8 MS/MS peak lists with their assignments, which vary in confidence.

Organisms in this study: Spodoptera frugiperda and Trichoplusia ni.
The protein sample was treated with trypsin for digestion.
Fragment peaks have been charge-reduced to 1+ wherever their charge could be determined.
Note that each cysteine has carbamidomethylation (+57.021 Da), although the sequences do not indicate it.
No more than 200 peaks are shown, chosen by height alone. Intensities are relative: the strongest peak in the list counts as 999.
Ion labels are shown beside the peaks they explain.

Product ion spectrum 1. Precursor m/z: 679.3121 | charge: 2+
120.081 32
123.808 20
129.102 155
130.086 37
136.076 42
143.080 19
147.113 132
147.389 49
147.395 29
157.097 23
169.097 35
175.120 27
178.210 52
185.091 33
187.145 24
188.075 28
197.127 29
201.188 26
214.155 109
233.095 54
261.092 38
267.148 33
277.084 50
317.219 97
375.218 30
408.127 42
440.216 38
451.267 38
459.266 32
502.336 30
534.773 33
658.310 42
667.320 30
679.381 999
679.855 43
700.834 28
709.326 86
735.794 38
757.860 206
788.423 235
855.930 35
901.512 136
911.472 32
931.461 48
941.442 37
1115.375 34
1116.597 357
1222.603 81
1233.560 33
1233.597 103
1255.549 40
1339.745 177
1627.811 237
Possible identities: none found

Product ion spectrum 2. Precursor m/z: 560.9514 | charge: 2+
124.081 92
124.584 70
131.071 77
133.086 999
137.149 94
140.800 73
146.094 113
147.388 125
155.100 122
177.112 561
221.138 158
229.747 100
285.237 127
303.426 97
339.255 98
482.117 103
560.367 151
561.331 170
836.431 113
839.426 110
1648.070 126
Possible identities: unknown

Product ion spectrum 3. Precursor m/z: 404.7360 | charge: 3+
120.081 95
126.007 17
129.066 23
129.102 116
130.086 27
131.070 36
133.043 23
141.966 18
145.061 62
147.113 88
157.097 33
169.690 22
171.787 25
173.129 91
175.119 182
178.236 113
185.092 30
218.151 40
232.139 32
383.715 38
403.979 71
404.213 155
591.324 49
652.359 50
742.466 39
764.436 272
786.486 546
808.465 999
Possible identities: none found

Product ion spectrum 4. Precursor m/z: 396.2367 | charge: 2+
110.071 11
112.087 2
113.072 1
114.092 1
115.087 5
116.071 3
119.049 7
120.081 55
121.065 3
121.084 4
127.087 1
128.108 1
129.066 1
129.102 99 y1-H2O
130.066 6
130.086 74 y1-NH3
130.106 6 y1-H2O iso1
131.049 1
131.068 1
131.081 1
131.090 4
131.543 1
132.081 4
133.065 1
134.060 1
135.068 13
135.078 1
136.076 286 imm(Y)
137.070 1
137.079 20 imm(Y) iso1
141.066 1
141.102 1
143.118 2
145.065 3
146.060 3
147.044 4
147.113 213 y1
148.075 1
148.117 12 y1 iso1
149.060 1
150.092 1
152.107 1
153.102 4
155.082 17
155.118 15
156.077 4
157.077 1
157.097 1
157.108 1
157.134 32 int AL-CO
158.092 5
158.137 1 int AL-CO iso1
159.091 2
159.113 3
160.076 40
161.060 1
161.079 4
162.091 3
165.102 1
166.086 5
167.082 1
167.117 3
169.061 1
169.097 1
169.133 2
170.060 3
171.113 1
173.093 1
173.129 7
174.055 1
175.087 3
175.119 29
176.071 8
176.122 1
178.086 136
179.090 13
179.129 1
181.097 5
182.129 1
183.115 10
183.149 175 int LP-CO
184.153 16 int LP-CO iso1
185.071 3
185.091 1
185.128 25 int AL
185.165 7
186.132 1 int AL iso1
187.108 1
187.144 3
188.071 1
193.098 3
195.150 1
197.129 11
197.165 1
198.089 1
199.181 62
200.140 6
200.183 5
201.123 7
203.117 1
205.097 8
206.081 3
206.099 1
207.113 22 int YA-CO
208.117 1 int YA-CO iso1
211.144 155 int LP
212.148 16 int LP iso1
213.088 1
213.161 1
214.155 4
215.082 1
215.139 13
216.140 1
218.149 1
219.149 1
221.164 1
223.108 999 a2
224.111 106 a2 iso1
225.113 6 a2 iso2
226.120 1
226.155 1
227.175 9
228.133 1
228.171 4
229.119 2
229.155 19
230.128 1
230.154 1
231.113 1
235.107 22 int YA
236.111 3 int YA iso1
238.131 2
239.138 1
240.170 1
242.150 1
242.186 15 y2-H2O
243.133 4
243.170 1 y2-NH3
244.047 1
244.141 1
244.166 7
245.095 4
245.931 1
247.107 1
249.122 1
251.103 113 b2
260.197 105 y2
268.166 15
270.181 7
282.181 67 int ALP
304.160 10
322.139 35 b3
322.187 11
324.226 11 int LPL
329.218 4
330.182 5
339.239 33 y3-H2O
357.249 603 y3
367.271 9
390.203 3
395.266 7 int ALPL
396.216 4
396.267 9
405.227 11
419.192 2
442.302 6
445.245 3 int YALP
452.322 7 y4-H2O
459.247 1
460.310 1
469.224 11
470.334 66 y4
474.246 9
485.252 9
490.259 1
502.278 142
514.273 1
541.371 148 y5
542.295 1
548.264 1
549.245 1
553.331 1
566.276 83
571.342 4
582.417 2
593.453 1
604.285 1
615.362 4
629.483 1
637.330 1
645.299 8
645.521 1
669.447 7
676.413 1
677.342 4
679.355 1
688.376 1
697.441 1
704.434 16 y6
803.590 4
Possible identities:
- SYALPLK - 95%
Mass error: -0.1 ppm

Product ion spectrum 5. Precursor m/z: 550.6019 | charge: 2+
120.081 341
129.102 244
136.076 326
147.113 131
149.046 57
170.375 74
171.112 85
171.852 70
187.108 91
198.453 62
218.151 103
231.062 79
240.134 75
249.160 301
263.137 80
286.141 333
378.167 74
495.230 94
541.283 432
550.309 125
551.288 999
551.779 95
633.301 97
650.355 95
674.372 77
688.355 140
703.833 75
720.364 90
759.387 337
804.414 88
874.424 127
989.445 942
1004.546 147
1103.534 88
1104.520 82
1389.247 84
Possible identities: none found

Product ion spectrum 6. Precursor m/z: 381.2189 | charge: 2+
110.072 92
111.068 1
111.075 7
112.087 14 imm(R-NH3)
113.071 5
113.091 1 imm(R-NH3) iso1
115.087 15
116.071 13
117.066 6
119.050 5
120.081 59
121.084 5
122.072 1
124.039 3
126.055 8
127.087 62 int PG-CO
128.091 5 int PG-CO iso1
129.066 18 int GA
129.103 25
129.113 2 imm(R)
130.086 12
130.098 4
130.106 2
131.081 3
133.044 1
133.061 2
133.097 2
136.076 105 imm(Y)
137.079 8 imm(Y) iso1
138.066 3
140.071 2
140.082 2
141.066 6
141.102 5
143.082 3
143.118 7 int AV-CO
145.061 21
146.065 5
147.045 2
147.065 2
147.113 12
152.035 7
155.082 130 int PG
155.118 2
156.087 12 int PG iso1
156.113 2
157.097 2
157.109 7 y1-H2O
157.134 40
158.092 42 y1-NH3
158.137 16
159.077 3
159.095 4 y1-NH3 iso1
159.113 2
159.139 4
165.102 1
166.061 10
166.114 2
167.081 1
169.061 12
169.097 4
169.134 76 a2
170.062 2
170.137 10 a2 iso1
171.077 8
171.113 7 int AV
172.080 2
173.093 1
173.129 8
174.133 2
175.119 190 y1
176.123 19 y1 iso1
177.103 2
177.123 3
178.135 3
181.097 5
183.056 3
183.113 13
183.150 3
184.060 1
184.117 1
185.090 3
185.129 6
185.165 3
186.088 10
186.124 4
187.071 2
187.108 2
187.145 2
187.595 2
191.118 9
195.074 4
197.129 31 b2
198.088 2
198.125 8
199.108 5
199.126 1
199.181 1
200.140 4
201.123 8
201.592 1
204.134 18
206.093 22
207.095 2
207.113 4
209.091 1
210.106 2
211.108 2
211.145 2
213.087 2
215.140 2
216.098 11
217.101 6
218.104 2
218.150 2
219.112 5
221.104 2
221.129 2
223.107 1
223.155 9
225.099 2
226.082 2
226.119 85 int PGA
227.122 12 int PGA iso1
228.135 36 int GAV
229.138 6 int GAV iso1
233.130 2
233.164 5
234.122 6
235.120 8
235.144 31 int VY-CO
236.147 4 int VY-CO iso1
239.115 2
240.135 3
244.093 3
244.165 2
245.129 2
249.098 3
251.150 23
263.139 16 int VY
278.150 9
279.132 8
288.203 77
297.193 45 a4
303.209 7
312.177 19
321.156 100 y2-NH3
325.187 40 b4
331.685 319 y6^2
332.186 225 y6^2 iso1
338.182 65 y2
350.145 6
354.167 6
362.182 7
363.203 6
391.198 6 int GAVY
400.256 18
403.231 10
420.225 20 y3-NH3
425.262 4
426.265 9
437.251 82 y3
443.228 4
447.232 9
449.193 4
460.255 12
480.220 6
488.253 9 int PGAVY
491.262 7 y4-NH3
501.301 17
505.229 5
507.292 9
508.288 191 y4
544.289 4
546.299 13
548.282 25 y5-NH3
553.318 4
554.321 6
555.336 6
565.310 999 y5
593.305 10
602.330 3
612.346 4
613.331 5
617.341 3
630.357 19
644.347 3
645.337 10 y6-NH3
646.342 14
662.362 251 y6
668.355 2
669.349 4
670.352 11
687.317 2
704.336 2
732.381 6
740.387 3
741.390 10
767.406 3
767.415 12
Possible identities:
- VPGAVYR - 95%
Mass error: +0.1 ppm

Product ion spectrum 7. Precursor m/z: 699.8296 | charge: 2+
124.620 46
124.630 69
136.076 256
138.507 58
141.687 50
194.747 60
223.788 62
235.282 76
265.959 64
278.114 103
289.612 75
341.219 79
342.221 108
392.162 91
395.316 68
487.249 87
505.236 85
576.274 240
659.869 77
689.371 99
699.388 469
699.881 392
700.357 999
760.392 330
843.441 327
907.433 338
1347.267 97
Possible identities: not identified

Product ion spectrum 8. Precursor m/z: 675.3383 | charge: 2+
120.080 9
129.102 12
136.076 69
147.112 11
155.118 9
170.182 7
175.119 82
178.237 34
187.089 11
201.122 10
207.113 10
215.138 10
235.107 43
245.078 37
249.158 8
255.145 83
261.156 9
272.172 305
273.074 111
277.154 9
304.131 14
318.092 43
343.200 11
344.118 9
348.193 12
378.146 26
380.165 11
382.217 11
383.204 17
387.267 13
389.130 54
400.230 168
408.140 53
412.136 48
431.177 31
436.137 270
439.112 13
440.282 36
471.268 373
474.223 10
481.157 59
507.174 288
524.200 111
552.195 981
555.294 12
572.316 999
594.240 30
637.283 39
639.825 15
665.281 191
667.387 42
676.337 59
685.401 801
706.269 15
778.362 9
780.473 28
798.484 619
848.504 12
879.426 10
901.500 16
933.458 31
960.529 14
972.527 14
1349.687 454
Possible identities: none found